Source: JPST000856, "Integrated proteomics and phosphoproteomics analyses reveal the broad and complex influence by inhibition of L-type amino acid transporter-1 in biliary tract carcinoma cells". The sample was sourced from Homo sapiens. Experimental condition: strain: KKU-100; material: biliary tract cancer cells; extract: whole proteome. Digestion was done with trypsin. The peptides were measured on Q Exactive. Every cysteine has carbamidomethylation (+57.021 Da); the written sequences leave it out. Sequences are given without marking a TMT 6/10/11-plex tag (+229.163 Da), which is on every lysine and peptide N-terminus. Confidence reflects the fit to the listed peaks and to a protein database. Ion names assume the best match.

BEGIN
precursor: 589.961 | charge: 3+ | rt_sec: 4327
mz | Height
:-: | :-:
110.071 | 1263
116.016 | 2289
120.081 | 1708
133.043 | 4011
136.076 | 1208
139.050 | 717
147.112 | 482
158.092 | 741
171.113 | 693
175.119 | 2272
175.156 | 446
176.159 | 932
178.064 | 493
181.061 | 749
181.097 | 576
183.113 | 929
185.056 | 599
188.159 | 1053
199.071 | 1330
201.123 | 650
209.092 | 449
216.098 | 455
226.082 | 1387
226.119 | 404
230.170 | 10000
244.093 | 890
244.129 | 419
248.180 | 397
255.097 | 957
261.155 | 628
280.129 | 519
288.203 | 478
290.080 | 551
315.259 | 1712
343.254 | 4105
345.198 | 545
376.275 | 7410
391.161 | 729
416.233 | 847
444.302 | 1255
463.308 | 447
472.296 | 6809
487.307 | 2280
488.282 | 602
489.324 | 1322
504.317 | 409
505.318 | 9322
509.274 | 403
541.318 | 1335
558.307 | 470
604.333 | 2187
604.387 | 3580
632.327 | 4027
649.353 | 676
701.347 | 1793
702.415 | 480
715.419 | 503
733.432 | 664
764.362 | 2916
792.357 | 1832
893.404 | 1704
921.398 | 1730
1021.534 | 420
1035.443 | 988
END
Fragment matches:
- immonium C(cam), 133.043
- internal EN-CO, 216.098
- internal EN-H2O, 226.082
- intact tag, 230.170
- internal EN, 244.093
- internal EC, 290.080
- a1, 315.259
- b1, 343.254
- y1, 376.275
- a2, 444.302
- b2, 472.296
- y2-H2O, 487.307
- y2, 505.318
- a3, 604.333
- y3, 604.387
- b3, 632.327
- y4-H2O, 715.419
- y4, 733.432
- a4, 764.362
- b4, 792.357
- a5, 893.404
- b5, 921.398
- b6, 1035.443
Proposed peptides:
* LECCENEVEK (confidence 0.99)
Modifications: only the fixed ones | Formula: C67[13C]8H124N16[15N]2O26S2 | Calculated mass: 1766.8585 Da | Explained intensity: 67% | Backbone bonds with an ion: 9 of 9 | Protein match: NEDD8 ultimate buster 1 (NUB1, Q9Y5A7) | Residues: 49-58 | Organism: Homo sapiens | Precursor neutral mass: 1766.861 Da | Order not fixed by the main ion series: none